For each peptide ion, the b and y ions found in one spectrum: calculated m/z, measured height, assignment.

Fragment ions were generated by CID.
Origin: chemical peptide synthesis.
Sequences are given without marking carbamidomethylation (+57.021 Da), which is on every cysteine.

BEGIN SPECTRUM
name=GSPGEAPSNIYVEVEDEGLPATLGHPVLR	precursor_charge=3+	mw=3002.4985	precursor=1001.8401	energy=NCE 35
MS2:
499.215:0.033 = b6
530.817:0.067 = y10^2+
678.405:0.033 = y6
1047.547:0.100 = y19^2+
1060.626:0.100 = y10
1253.153:1.000 = y23^2+
1288.671:0.400 = y24^2+
1353.193:0.033 = y25^2+
1381.703:0.100 = y26^2+
END SPECTRUM

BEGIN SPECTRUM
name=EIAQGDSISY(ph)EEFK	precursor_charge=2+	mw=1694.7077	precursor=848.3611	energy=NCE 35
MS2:
243.134:0.010 = b2
294.181:0.030 = y2
314.171:0.050 = b3
423.224:0.040 = y3
442.230:0.100 = b4
498.210:0.060 = y7^2+
499.251:0.040 = b5
541.726:0.050 = y8^2+
552.266:0.160 = y4
599.239:0.040 = y9^2+
614.278:0.140 = b6
627.750:0.120 = y10^2+
691.779:0.940 = y11^2+
701.310:0.160 = b7
727.298:1.000 = y12^2+
783.840:0.260 = y13^2+
795.296:0.530 = y5
814.394:0.260 = b8
882.328:0.710 = y6
901.426:0.070 = b9
995.412:0.290 = y7
1082.444:0.330 = y8
1144.456:0.030 = b10
1197.471:0.170 = y9
1254.493:0.640 = y10
1273.498:0.040 = b11
1382.551:0.020 = y11
1402.541:0.050 = b12
1453.588:0.040 = y12
1549.609:0.140 = b13
1566.672:0.040 = y13
END SPECTRUM

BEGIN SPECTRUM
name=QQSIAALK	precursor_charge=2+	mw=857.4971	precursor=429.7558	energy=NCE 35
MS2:
147.113:0.090 = y1
257.124:0.050 = b2
260.197:0.210 = y2
331.234:0.310 = y3
402.271:1.000 = y4
515.355:0.080 = y5
599.315:0.020 = b6
602.387:0.370 = y6
712.399:0.020 = b7
730.446:0.020 = y7
END SPECTRUM

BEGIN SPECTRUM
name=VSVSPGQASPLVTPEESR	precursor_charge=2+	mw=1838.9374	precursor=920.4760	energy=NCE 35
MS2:
373.208:0.020 = b4
391.194:0.020 = y3
617.289:0.520 = y5
655.341:0.040 = b7
718.337:0.960 = y6
726.378:0.070 = b8
734.376:1.000 = y14^2+
777.892:0.510 = y15^2+
813.410:0.100 = b9
817.405:0.090 = y7
827.426:0.070 = y16^2+
870.942:0.020 = y17^2+
910.463:0.010 = b10
1023.547:0.050 = b11
1027.542:0.520 = y9
1114.574:0.380 = y10
1122.615:0.430 = b12
1185.611:0.190 = y11
1223.663:0.210 = b13
1313.670:0.020 = y12
1370.691:0.030 = y13
1449.758:0.020 = b15
1467.744:0.180 = y14
1554.776:0.020 = y15
1578.801:0.010 = b16
END SPECTRUM

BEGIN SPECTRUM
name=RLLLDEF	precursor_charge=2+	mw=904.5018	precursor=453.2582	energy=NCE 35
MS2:
166.086:0.380 = y1
270.192:0.030 = b2
295.129:0.080 = y2
306.197:0.010 = b5^2+
370.719:0.090 = b6^2+
383.277:0.120 = b3
410.156:0.130 = y3
496.361:0.260 = b4
523.240:0.070 = y4
611.388:0.220 = b5
636.324:0.030 = y5
740.430:1.000 = b6
END SPECTRUM

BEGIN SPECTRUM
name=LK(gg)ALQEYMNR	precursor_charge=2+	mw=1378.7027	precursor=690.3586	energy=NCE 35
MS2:
289.162:0.070 = y2
356.229:0.160 = b2
356.658:0.020 = y5^2+
420.202:0.130 = y3
420.687:0.020 = y6^2+
427.266:0.200 = b3
540.350:0.150 = b4
583.266:0.250 = y4
603.303:0.010 = b9^2+
633.817:0.310 = y9^2+
668.409:0.170 = b5
712.308:0.240 = y5
797.452:0.090 = b6
840.367:0.350 = y6
953.451:0.360 = y7
960.515:0.090 = b7
1024.488:1.000 = y8
1091.555:0.060 = b8
1205.598:0.030 = b9
END SPECTRUM